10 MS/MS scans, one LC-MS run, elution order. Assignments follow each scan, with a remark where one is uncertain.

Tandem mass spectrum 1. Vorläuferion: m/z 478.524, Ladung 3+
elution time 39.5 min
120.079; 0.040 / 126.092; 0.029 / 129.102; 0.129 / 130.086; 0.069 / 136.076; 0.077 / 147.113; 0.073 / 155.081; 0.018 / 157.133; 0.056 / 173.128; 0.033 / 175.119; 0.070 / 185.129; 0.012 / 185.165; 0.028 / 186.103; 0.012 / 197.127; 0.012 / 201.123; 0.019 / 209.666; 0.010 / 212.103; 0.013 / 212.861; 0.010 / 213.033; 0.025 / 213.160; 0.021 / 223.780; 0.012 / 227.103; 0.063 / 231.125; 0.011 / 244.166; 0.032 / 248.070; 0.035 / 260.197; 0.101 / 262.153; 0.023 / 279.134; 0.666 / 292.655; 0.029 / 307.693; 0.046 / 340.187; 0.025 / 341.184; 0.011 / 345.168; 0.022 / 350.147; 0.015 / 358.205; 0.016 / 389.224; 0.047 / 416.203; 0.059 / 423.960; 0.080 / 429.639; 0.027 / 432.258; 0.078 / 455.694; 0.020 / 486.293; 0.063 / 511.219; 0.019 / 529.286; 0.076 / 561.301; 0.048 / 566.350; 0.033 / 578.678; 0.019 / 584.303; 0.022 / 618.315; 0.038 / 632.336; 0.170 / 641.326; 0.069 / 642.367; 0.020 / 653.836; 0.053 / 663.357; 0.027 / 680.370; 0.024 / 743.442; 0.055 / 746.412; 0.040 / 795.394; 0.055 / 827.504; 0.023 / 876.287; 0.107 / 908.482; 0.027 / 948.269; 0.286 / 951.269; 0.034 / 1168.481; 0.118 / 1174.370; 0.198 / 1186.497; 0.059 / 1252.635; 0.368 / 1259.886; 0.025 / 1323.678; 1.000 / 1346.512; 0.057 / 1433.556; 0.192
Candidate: SC[+57.0215]FESSPDPELK, carrying a calcium ion in place of two protons (+37.947 Da) at an undetermined site
Match confidence: good
Not ruled out: none in contention
Protein's organism: Homo sapiens
What each peak is: 120.079 [immonium F] | 129.102 [y1-H2O] | 130.086 [y1-NH3] | 147.113 [y1] | 248.070 [b2] | 260.197 [y2] | 340.187 [int. PEL] | 455.694 [y8^2] | 486.293 [y4] | 948.269 [b8] | 1168.481 [y10-H2O] | 1174.370 [b10] | 1186.497 [y10] | 1346.512 [y11] | 1433.556 [parent]

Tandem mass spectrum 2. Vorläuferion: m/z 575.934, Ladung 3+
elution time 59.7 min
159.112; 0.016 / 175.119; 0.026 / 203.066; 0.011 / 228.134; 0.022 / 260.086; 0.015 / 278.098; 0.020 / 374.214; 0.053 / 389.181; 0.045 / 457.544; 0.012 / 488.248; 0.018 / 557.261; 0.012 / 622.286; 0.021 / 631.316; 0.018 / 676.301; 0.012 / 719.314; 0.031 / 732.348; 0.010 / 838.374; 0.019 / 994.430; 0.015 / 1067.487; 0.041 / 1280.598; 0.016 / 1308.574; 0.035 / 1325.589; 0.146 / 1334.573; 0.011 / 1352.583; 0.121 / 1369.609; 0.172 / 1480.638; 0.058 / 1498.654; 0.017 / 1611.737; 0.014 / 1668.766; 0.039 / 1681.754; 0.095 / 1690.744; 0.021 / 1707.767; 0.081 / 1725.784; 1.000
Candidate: GGLEPINFQTAADQAR plus a calcium ion in place of two protons (+37.947 Da), site not determined
Match confidence: good
Not ruled out: none in contention
Protein's organism: Gallus gallus
What each peak is: 175.119 [y1] | 228.134 [b3] | 374.214 [y3] | 631.316 [y6] | 994.430 [b9] | 1334.573 [b13-H2O] | 1352.583 [b13] | 1480.638 [b14] | 1498.654 [y13] | 1611.737 [y14] | 1668.766 [y15] | 1725.784 [parent]

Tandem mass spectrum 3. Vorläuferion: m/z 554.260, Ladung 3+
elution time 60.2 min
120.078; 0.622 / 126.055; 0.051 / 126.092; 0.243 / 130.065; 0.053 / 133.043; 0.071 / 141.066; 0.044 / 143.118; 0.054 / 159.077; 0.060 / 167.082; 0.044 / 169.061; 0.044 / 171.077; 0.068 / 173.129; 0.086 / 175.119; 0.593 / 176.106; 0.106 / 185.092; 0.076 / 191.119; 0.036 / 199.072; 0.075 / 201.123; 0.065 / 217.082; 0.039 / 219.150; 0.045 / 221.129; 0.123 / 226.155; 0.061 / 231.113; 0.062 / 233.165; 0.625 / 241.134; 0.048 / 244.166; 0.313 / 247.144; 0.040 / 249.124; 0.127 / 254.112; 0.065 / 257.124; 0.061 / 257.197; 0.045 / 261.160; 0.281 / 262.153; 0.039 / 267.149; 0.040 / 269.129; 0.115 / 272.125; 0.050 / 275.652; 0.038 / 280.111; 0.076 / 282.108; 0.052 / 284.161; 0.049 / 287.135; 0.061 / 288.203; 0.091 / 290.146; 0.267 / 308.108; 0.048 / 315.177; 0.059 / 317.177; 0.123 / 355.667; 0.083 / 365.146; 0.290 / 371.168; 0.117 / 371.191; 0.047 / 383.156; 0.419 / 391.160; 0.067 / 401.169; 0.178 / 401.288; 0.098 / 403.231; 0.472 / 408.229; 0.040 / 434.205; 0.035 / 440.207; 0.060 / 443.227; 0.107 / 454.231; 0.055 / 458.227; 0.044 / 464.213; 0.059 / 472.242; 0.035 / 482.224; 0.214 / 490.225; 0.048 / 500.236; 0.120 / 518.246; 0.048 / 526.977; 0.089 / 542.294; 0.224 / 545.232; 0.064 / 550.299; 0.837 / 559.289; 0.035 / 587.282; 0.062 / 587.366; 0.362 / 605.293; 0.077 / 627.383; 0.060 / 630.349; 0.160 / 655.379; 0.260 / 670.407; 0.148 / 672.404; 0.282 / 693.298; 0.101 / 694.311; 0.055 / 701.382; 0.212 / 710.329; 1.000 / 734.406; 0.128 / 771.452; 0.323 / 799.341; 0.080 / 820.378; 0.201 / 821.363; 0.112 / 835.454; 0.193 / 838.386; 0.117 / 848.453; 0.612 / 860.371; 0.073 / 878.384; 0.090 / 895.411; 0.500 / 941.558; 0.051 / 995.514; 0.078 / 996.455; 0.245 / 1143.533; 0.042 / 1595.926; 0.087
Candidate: ESTTVFTGQC[+57.0215]FIDR
Match confidence: firm
Not ruled out: none in contention
Modifications: carbamidomethylation on C10
Share of listed intensity explained: 36%
Protein's organism: Gallus gallus
Peptide ends: one end was not made by the enzyme
What each peak is: 133.043 [immonium C(cam)] | 175.119 [y1] | 199.072 [b2-H2O] | 217.082 [b2] | 275.652 [y4^2] | 287.135 [int. TGQ] | 290.146 [y2] | 355.667 [y5^2] | 401.169 [b4-H2O] | 403.231 [y3] | 434.205 [int. FTGQ] | 490.225 [y8-NH3^2] | 500.236 [b5-H2O] | 518.246 [b5] | 550.299 [y4] | 693.298 [y5-NH3] | 710.329 [y5] | 820.378 [y6-H2O] | 821.363 [y6-NH3] | 838.386 [y6] | 878.384 [y7-NH3] | 895.411 [y7] | 996.455 [y8] | 1143.533 [y9]

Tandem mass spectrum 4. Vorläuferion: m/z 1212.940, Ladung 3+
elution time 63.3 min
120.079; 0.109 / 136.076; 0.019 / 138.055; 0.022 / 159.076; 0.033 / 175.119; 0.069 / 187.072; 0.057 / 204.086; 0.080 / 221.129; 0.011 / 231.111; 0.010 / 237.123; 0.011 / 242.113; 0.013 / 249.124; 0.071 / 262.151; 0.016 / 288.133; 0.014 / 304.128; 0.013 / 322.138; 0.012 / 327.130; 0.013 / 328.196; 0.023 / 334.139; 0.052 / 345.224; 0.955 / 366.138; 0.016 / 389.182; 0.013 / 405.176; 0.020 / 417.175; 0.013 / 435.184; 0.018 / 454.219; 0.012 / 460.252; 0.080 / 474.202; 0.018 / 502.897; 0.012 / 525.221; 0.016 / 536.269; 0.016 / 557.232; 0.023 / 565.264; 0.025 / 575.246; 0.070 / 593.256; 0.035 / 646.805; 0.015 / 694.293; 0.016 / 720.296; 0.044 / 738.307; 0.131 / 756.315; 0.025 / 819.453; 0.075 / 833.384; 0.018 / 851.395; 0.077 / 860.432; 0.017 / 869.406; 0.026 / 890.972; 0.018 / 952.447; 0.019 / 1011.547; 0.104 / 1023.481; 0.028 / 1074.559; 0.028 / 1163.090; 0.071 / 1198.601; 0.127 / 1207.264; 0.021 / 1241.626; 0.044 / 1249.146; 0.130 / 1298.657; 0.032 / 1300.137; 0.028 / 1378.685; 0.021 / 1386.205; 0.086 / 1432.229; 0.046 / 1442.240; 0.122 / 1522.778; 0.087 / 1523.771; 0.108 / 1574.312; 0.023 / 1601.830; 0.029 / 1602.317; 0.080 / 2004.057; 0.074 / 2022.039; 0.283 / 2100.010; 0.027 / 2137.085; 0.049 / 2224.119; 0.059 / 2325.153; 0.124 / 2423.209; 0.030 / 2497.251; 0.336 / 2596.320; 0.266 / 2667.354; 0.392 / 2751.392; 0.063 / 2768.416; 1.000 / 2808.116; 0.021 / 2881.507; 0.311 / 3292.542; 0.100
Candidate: GEFTGTYITAVTATSNEIKESPLHGTQNTINK[+58.0055]R
Match confidence: tentative
Not ruled out: none in contention
What each peak is: 120.079 [immonium F] | 136.076 [immonium Y] | 159.076 [a2] | 175.119 [y1] | 187.072 [b2] | 221.129 [int. FT-CO] | 231.111 [int. FT-H2O] | 249.124 [int. FT] | 304.128 [int. GTY-H2O] | 322.138 [int. GTY] | 334.139 [b3] | 417.175 [b4-H2O] | 435.184 [b4] | 474.202 [b5-H2O] | 565.264 [a6] | 575.246 [b6-H2O] | 593.256 [b6] | 738.307 [b7-H2O] | 756.315 [b7] | 851.395 [b8-H2O] | 869.406 [b8] | 890.972 [y15^2] | 952.447 [b9-H2O] | 1023.481 [b10-H2O] | 1163.090 [y20^2] | 1198.601 [y21^2] | 1207.264 [parent-NH3^3] | 1241.626 [b12] | 1249.146 [y22^2] | 1298.657 [y23^2] | 1432.229 [y26-H2O^2] | 1522.778 [y27^2] | 1523.771 [y13] | 1601.830 [y29^2] | 2137.085 [y18] | 2224.119 [y19] | 2325.153 [y20] | 2497.251 [y22] | 2596.320 [y23] | 2667.354 [y24] | 2751.392 [y25-NH3] | 2768.416 [y25] | 2881.507 [y26]

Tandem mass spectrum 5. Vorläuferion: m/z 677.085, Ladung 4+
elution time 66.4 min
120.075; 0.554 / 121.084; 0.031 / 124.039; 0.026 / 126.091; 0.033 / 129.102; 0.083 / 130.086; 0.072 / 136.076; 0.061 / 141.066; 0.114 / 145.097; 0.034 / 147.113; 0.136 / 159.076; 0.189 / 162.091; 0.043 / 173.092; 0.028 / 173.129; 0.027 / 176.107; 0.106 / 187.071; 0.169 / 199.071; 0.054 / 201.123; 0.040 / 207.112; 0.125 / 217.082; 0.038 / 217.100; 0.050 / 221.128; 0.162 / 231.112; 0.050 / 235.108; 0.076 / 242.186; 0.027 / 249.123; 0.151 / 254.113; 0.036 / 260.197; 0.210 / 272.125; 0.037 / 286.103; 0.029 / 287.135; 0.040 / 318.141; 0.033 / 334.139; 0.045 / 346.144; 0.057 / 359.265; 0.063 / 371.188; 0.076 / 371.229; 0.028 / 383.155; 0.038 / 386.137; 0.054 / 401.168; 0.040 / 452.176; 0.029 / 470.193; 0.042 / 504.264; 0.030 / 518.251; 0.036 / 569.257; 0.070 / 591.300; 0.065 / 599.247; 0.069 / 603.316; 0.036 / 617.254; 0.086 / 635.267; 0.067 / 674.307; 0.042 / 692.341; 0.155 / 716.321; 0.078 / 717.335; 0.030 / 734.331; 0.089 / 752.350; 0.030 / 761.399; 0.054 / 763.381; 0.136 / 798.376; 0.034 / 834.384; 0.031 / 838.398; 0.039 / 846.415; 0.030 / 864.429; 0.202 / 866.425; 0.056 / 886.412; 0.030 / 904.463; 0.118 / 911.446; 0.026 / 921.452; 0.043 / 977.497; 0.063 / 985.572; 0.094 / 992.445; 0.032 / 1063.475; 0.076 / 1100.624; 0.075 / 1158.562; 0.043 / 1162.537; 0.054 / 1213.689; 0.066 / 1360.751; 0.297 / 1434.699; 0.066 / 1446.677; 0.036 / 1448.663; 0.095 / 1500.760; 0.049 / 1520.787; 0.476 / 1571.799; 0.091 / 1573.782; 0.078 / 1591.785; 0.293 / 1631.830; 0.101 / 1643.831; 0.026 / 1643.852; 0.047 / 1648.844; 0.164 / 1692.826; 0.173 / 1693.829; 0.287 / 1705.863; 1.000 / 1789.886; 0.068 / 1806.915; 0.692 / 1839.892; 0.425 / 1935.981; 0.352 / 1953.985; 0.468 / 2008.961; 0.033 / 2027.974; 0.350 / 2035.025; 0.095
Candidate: FSESTTVFTGQC[+57.0215]FIDRNGK[+42.0106]EVLK
Match confidence: fair
Not ruled out: none in contention
What each peak is: 126.091 [immonium K(ac)-NH3] | 129.102 [y1-H2O] | 130.086 [y1-NH3] | 141.066 [int. TG-H2O] | 147.113 [y1] | 159.076 [int. TG] | 173.129 [int. TV-CO] | 199.071 [int. SE-H2O] | 201.123 [int. TV] | 207.112 [a2] | 217.082 [int. SE] | 217.100 [b2-H2O] | 221.128 [int. FT-CO] | 231.112 [int. FT-H2O] | 235.108 [b2] | 242.186 [y2-H2O] | 249.123 [int. FT] | 260.197 [y2] | 287.135 [int. TGQ] | 359.265 [y3] | 635.267 [b6-H2O] | 734.331 [b7-H2O] | 752.350 [b7] | 977.497 [y16^2] | 985.572 [y8] | 1213.689 [y10] | 1360.751 [y11] | 1520.787 [y12] | 1631.830 [y13-NH3] | 1648.844 [y13] | 1705.863 [y14] | 1789.886 [y15-NH3] | 1806.915 [y15] | 1935.981 [y16-H2O] | 1953.985 [y16] | 2035.025 [y17-H2O]

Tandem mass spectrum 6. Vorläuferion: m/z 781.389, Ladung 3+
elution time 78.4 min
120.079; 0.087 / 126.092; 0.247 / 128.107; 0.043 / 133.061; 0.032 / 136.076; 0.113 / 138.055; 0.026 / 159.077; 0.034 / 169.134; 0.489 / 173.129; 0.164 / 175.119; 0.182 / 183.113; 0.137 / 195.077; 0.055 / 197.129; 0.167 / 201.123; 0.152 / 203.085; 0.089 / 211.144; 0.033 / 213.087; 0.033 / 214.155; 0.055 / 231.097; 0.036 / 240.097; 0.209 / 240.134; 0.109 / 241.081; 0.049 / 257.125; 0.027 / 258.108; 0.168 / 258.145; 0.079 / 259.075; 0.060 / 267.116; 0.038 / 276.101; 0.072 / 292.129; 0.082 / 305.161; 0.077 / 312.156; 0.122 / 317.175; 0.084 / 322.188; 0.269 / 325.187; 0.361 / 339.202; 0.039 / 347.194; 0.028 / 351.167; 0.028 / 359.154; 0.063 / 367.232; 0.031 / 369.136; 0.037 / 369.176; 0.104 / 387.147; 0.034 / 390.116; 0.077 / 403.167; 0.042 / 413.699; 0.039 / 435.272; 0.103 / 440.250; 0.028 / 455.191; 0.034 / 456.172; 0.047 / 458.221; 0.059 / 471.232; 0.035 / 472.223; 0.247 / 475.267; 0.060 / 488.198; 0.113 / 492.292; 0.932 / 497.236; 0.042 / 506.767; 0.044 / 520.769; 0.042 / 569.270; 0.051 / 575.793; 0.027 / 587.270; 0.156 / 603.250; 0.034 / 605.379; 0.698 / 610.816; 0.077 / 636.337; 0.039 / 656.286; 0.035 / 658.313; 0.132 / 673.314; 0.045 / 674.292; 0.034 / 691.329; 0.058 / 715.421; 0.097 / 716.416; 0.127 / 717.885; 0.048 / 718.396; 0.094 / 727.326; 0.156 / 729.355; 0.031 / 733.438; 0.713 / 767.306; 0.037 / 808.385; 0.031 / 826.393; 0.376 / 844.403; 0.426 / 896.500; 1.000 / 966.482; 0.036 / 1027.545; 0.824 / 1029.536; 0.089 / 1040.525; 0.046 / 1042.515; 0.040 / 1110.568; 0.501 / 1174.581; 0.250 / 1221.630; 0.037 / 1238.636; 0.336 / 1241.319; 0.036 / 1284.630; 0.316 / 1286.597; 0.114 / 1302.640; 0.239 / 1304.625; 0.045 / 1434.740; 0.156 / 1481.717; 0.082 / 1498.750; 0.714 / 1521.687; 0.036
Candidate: VTEQESK[+42.0106]PVQM[+15.9949]MYQIGLFR
Match confidence: good
Not ruled out: none in contention
Modifications: acetylation on K7 and oxidation on M11
Share of listed intensity explained: 77%
Protein's organism: Gallus gallus
What each peak is: 120.079 [immonium F] | 126.092 [immonium K(ac)-NH3] | 136.076 [immonium Y] | 169.134 [int. PV-CO] | 173.129 [a2] | 175.119 [y1] | 183.113 [b2-H2O] | 197.129 [int. PV] | 201.123 [b2] | 213.087 [int. TE-H2O] | 231.097 [int. TE] | 240.097 [int. EQ-H2O] | 240.134 [int. SK[+42.0106]-H2O] | 258.108 [int. EQ] | 258.145 [int. SK[+42.0106]] | 276.101 [int. QM[+15.9949]] | 292.129 [int. YQ] | 305.161 [y2-NH3] | 312.156 [b3-H2O] | 322.188 [y2] | 325.187 [int. PVQ] | 359.154 [int. TEQ] | 367.232 [int. K[+42.0106]PV] | 413.699 [b7-H2O^2] | 435.272 [y3] | 458.221 [b4] | 471.232 [b8^2] | 472.223 [int. PVQM[+15.9949]] | 475.267 [y4-NH3] | 488.198 [int. TEQE] | 492.292 [y4] | 520.769 [b9^2] | 575.793 [b10-H2O^2] | 587.270 [b5] | 605.379 [y5] | 656.286 [b6-H2O] | 658.313 [b11^2] | 674.292 [b6] | 716.416 [y6-NH3] | 733.438 [y6] | 826.393 [b7-H2O] | 844.403 [b7] | 896.500 [y7] | 1027.545 [y8] | 1040.525 [b9] | 1174.581 [y9] | 1238.636 [y10-CH4SO] | 1302.640 [y10] | 1481.717 [y12-NH3] | 1498.750 [y12]

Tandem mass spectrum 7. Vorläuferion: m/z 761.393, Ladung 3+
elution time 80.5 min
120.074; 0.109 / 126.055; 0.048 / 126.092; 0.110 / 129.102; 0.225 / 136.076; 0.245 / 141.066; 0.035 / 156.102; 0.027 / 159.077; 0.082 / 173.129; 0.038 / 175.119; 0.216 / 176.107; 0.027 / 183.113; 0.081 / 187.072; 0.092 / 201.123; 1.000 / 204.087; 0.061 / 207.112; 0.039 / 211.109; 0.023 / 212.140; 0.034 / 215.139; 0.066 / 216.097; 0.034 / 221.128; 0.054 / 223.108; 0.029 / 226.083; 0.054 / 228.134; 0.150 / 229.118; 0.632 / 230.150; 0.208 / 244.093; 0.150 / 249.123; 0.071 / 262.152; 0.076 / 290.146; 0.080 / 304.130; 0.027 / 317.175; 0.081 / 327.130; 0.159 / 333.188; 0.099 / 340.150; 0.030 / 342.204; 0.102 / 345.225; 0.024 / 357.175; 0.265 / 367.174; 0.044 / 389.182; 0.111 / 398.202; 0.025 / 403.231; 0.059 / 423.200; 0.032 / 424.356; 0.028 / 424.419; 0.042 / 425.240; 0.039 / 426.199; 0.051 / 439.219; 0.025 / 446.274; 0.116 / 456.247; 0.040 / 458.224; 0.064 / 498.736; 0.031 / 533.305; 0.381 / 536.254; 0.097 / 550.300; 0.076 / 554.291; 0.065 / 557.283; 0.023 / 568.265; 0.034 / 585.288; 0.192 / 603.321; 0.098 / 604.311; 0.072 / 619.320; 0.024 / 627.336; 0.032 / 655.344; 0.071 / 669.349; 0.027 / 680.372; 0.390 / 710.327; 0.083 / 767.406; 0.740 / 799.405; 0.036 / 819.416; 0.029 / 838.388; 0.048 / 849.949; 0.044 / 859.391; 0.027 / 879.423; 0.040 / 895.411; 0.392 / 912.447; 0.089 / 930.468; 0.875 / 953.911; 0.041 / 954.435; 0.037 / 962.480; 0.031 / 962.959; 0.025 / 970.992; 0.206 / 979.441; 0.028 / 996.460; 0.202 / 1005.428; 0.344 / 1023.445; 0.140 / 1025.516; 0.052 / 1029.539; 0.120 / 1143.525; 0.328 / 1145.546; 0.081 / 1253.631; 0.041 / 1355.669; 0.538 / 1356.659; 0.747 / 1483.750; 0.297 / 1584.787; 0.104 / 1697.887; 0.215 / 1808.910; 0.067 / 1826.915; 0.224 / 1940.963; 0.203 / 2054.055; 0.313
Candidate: DILNQ[+0.9840]ITKPNDVYSFSLASR
Match confidence: fair
Not ruled out: DILN[+0.9840]QITKPNDVYSFSLASR, speculative
The peaks do not settle the modification site.
Protein's organism: Gallus gallus
What each peak is for the leading candidate: 136.076 [immonium Y] | 141.066 [int. AS-H2O] | 159.077 [int. AS] | 175.119 [y1] | 201.123 [a2] | 211.109 [b2-H2O] | 212.140 [int. TK-H2O] | 215.139 [int. IT] | 216.097 [int. NQ[+0.9840]-CO] | 228.134 [int. LN] | 229.118 [b2] | 230.150 [int. TK] | 244.093 [int. NQ[+0.9840]] | 262.152 [y2] | 327.130 [int. PND] | 333.188 [y3] | 342.204 [b3] | 357.175 [int. LNQ[+0.9840]] | 426.199 [int. PNDV] | 439.219 [b4-NH3] | 446.274 [y4] | 456.247 [b4] | 458.224 [int. NQ[+0.9840]IT] | 533.305 [y5] | 568.265 [b5-NH3] | 585.288 [b5] | 680.372 [y6] | 767.406 [y7] | 912.447 [y8-H2O] | 930.468 [y8] | 962.480 [y17-NH3^2] | 970.992 [y17^2] | 1029.539 [y9] | 1253.631 [b11] | 1355.669 [y12] | 1483.750 [y13] | 1584.787 [y14] | 1697.887 [y15] | 1808.910 [y16-H2O] | 1826.915 [y16] | 1940.963 [y17] | 2054.055 [y18]

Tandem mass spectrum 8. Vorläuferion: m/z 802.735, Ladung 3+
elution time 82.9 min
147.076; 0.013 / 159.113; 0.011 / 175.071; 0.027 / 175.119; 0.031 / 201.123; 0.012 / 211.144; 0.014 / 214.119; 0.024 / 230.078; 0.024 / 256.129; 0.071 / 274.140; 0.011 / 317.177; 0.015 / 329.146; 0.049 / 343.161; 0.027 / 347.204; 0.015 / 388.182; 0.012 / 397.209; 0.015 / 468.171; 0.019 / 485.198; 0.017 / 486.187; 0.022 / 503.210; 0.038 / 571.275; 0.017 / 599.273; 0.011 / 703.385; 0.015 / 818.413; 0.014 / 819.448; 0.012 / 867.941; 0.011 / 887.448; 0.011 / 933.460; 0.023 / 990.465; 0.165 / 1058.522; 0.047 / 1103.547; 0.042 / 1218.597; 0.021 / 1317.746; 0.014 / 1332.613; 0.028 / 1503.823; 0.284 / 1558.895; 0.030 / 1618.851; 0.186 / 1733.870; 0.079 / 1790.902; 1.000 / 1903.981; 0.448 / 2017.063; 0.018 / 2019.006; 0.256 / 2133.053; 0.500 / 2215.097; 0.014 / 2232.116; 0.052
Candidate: TMWLLRSSVNDIGDDWK[+42.0106]ATR
Match confidence: speculative
Not ruled out: none in contention
What each peak is: 175.119 [y1] | 347.204 [y3] | 703.385 [y5] | 818.413 [y6] | 933.460 [y7] | 990.465 [y8] | 1103.547 [y9] | 1218.597 [y10] | 1332.613 [y11] | 2232.116 [b19]

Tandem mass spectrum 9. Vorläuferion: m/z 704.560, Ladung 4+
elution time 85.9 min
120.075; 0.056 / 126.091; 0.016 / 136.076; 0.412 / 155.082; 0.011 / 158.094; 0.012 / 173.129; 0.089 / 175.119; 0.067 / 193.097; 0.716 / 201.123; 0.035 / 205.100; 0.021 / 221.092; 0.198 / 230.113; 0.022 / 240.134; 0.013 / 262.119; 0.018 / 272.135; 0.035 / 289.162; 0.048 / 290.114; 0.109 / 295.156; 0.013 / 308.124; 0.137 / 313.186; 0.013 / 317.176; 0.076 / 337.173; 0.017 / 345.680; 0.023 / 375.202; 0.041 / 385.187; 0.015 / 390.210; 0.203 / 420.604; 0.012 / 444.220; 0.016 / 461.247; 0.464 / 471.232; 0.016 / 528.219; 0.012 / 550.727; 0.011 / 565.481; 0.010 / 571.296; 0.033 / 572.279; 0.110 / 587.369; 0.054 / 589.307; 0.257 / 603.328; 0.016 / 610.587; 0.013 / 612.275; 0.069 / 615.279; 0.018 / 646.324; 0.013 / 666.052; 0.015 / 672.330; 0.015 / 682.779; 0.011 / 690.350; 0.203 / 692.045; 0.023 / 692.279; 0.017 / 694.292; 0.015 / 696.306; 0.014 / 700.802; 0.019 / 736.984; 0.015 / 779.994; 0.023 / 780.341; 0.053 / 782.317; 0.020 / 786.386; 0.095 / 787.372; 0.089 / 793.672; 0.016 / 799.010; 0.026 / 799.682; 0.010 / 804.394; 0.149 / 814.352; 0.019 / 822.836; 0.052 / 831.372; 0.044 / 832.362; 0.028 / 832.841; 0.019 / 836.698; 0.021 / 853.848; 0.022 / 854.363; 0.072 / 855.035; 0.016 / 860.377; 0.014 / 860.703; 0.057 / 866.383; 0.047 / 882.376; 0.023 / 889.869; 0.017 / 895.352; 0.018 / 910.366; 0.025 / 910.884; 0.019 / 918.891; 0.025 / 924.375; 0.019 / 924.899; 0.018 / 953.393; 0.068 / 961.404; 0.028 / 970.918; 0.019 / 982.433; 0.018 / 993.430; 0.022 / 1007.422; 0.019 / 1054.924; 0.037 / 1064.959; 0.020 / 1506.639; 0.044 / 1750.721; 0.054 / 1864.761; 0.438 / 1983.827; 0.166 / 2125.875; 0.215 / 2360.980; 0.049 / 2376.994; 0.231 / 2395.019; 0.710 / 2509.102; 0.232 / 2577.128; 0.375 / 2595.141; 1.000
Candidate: unassigned

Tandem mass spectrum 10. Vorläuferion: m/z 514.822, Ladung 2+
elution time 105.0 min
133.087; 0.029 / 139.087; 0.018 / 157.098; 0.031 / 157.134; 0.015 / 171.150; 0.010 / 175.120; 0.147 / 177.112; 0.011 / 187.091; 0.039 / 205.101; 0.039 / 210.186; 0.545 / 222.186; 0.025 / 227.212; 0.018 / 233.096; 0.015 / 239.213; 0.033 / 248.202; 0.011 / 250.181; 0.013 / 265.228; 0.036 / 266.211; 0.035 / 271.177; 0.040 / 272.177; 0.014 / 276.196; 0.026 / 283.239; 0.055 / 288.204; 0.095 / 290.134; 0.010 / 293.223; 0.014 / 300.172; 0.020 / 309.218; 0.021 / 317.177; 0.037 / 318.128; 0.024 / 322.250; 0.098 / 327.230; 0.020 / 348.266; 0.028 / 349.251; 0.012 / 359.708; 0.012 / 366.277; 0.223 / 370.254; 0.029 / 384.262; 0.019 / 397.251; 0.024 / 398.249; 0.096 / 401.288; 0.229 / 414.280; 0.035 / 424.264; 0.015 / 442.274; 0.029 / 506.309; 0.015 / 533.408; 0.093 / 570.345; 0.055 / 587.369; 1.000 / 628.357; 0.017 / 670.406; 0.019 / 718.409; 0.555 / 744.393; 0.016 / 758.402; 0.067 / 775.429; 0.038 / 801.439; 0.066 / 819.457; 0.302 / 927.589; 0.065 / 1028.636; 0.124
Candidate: TIR[+14.0157]GWLLR
Match confidence: good
Not ruled out: none in contention
Modifications: methylation on R3
Share of listed intensity explained: 40%
What each peak is: 175.120 [y1] | 271.177 [y2-NH3] | 288.204 [y2] | 384.262 [y3-NH3] | 401.288 [y3] | 414.280 [a4] | 424.264 [b4-H2O] | 442.274 [b4] | 506.309 [parent-NH3^2] | 570.345 [y4-NH3] | 587.369 [y4] | 628.357 [b5] | 927.589 [y7] | 1028.636 [parent]

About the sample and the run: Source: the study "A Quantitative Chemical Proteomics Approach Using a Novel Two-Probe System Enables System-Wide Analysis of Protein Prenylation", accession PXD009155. Organisms in this study: Homo sapiens and Mus musculus. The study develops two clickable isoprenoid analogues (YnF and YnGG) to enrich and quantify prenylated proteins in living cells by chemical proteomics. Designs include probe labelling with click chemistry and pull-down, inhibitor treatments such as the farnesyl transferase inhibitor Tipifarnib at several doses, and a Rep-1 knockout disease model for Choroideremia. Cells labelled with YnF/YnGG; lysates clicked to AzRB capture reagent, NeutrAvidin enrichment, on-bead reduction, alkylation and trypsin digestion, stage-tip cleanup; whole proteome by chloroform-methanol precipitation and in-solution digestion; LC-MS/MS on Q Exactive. Enzyme: trypsin. For these measurements the instrument was Q Exactive.